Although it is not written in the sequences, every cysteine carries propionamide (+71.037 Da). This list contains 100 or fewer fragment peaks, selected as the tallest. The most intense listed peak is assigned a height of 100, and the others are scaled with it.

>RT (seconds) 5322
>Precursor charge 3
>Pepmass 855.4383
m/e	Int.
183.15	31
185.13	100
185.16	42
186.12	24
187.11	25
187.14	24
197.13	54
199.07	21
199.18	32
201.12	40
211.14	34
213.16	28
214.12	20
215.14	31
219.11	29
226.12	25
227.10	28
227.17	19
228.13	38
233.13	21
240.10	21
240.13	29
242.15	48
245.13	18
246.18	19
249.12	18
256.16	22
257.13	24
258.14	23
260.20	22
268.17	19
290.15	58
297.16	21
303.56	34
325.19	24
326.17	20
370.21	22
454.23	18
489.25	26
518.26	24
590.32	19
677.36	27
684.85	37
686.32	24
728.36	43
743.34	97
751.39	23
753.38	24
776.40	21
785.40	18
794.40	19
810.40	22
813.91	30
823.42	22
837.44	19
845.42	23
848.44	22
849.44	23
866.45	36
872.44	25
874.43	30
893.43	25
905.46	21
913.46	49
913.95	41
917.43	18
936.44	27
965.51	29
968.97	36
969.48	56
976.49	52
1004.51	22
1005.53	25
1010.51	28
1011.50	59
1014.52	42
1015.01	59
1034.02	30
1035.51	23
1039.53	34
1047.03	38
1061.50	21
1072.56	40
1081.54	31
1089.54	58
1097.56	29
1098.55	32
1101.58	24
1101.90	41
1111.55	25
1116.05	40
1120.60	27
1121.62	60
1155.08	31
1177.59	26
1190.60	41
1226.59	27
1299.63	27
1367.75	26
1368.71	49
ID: AAVQQLQAEGLSPLFHQLDIDDR
Posterior probability: 0.90
Mods: none
Formula: C112H178N32O37
Monoisotopic mass: 2563.3031 Da
Error: -3.9 ppm
Cleavages seen: 10 of 22
Marked peaks: 240.13 internal GLS-H2O; 242.15 b3; 258.14 internal GLS; 290.15 y2; 370.21 b4; 518.26 y4; 684.85 y11 2+; 728.36 y12 2+; 776.40 y13-NH3 2+; 837.44 b16-NH3 2+; 849.44 precursor-H2O 3+; 874.43 y7; 913.46 y16 2+; 968.97 y17-NH3 2+; 969.48 y17-NH3 2+ iso1; 1011.50 y8; 1015.01 b19-H2O 2+; 1034.02 y18 2+; 1089.54 y19-NH3 2+; 1368.71 y11

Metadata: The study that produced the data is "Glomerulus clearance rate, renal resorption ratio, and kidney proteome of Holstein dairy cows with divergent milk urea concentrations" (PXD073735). The sample originates from Bos taurus. Enzyme: trypsin. The peptides were measured on Q Exactive HF.